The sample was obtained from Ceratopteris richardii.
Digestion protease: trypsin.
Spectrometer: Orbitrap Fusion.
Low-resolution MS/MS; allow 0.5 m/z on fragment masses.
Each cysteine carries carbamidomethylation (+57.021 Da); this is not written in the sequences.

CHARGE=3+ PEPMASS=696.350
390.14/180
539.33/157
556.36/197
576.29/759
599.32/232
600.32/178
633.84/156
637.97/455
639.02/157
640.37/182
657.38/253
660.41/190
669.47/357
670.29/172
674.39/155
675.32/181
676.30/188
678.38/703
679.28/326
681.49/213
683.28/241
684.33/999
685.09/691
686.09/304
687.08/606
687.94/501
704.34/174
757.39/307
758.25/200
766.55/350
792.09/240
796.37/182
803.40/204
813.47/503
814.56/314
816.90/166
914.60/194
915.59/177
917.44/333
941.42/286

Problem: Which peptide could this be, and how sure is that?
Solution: AGISNLTGVQGATNVQGEDQK (high)

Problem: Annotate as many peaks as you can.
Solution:
- 390.14: y3
- 539.33: b6-NH3
- 556.36: b6
- 576.29: y5
- 633.84: b14-H2O^2+
- 637.97: y12^2+
- 640.37: b7-NH3
- 657.38: b7
- 704.34: y6
- 766.55: y15^2+
- 803.40: y7
- 813.47: b9
- 814.56: b9 isotope
- 914.60: y18-H2O^2+
- 917.44: y8
- 941.42: b10

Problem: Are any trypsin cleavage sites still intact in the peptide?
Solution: No missed cleavages.